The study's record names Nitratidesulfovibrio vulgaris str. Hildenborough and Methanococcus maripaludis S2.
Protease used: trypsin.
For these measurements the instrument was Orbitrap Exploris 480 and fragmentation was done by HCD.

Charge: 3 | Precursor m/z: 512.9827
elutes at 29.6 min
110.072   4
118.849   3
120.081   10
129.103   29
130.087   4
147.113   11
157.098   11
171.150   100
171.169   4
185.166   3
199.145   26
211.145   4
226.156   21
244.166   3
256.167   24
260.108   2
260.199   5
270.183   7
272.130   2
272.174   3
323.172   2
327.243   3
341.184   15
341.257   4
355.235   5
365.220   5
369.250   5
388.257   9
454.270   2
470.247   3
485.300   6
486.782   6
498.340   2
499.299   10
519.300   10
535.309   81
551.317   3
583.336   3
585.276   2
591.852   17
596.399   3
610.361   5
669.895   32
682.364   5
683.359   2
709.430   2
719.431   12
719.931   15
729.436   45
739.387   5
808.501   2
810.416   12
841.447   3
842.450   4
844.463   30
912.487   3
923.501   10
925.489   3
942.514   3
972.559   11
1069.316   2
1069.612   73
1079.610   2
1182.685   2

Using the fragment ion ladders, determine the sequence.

The neutral mass of the precursor (m/z 512.9827, 3+) is 1535.926 Da.

Reading the y ions from the C-terminus, with water plus a proton (19.018) as the start:
y1 147.113: +128.095 = K
y2 260.199: +113.086 = L/I
y(n) 388.257: +128.058 = a gap that fits Q, or A + G (order open)
y(n) 519.300: +131.043 = M
y(n) 729.436: +210.136 = a gap that fits L/I + P (order open)
y(n) 844.463: +115.027 = D
y(n) 972.559: +128.096 = K
y(n) 1069.612: +97.053 = P
y(n) 1182.685: +113.073 = L/I
Subtracting the last y ion from MH+: 354.25 = an open gap

Reading from the N-terminal end, the b series starts at a proton (1.007):
b2 199.145: +198.138 = a gap consistent with V + V
b3 256.167: +57.022 = G
b4 355.235: +99.068 = V
b(n) 808.501: +453.266 = an open gap

The steps fix [198.138 Da]GVLPKD[210.136 Da]M[128.058 Da]LK, where a mass stands for residues that they leave open. Mass does not tell L from I, so L stands for either.

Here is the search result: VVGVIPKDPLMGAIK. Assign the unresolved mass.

198.138 Da is VV, whose residues add up to 198.137.
210.136 Da is PL, whose residues add up to 210.137.
128.058 Da is GA, whose residues add up to 128.059.
The whole peptide comes to 1535.911 Da, against 1535.926 measured.

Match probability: 99%
Fragment assignments: y1-H2O+ = 129.10 | y1-NH3+ = 130.09 | y1+ = 147.11 | VG internal = 157.10 | a2+ = 171.15 | b2+ = 199.15 | IP internal = 211.15 | PK internal = 226.16 | b3+ = 256.17 | MGA internal = 260.11 | y2+ = 260.20 | GVI internal = 270.18 | a4+ = 327.24 | PKD internal = 341.18 | b4+ = 355.24 | y7++ = 365.22 | VGVI internal = 369.25 | y4+ = 388.26 | IPKD internal = 454.27 | PLMGA internal = 470.25 | y9++ = 486.78 | y5+ = 519.30 | y10++ = 535.31 | PKDPL internal = 551.32 | y11-NH3++ = 583.34 | y11++ = 591.85 | y13++ = 669.90 | PKDPLM internal = 682.36 | y14++ = 719.43 | y14++ isotope = 719.93 | y7+ = 729.44 | b8+ = 808.50 | y8+ = 844.46 | y9+ = 972.56 | y10+ = 1069.61 | y11+ = 1182.69